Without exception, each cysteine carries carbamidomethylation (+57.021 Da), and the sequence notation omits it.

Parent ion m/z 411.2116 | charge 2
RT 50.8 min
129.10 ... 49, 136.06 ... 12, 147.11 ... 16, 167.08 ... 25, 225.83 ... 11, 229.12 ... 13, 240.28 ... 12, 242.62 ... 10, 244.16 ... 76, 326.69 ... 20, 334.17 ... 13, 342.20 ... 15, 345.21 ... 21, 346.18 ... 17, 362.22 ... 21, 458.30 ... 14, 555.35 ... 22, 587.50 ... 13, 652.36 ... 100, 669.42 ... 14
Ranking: {"VS[Phospho]PLTPK": "very high"}
Mods: phosphorylation on S2
Elemental formula: C34H61N8O13P
Explained intensity: 44%
Species: Homo sapiens
Fragment assignments:
y1 147.11
y2 244.16
y3 345.21
y4 458.30
y5 555.35
y1-H2O 129.10
precursor-H3PO4 2+ 362.22

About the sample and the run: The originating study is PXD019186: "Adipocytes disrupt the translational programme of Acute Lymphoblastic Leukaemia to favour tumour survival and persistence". The sample under study is from Homo sapiens. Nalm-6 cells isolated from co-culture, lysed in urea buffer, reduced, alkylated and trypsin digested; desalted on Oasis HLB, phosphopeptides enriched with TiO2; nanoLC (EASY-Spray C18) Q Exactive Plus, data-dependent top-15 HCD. Sample details: strain: Nalm-6; material: leukaemia cells isolated from co-culture; health: acute lymphoblastic leukaemia; medium: RPMI 1640 with 10% FBS; extract: phosphopeptides (TiO2 enrichment). Digestion: trypsin.